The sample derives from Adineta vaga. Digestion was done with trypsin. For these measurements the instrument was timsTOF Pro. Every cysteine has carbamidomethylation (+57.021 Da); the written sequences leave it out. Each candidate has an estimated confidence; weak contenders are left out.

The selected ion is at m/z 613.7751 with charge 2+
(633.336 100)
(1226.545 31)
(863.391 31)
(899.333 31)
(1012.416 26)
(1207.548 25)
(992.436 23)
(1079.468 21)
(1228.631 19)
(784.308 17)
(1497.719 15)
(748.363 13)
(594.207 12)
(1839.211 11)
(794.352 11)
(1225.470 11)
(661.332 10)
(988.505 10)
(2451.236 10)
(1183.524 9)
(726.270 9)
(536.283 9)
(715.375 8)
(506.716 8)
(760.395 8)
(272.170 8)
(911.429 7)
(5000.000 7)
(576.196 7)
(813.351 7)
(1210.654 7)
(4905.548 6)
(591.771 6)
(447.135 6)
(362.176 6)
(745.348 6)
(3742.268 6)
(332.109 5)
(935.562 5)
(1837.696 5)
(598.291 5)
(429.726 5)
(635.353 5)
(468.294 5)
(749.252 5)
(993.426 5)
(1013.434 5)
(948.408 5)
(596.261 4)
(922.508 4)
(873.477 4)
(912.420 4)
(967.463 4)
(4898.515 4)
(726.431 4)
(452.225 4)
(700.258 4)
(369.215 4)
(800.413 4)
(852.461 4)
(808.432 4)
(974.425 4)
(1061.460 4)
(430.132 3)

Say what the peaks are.
y2 +PR	272.170
y4 +YT	536.283
y5 +P	633.336
y6 +D	748.363
y7 +D	863.391
y8 +E	992.436
y9 +S	1079.468
b5	594.207
y8-H2O	974.425
y9-H2O	1061.460
b5-H2O	576.196
int SED	332.109
int SEDD	447.135

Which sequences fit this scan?
#1 FSEDDPYTPR | very high, 99%